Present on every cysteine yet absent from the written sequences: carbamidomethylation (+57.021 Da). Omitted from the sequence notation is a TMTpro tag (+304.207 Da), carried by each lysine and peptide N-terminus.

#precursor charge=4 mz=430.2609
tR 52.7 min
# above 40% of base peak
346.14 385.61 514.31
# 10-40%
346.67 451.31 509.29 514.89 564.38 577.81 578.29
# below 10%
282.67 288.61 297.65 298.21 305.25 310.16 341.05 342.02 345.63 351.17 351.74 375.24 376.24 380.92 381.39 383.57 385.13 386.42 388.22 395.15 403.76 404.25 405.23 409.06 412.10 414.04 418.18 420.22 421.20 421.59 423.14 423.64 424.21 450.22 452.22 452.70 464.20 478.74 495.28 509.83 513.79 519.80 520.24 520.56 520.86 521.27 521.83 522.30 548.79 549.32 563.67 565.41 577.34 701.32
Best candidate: DRDAAALHIK [confident, 99%]
Modifications: only the fixed ones
Theoretical neutral mass: 1717.0132 Da
Precursor error: +0.8 ppm
Share of listed intensity explained: 59%
Backbone bonds with an ion: 5 of 9
Source protein: NAD-dependent glyceraldehyde-3-phosphate dehydrogenase (KY5_7208, A0A291QL37)
Protein positions: 105-114
Species: Streptomyces formicae
Residues the ladder does not order: R2-D3, A4-L7
Fragment assignments: b(3)++ = 346.14; y(7)++ = 514.31; b(8)+++ = 385.61; y(1) = 451.31; b(7)++ = 509.29; b(8)++ = 577.81; y(2) = 564.38; y(1) 13C = 452.22; y(2) 13C = 565.41; b(1) = 420.22

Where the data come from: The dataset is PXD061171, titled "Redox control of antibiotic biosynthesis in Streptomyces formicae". Species of origin: Streptomyces formicae. Experimental condition: material: whole-cell biomass; medium: SFM agar; time: 5 days growth. The proteins had been digested by trypsin. The measurements used Orbitrap Eclipse as the mass spectrometer and CID for fragmentation. Expect fragment mass errors of up to 0.5 m/z.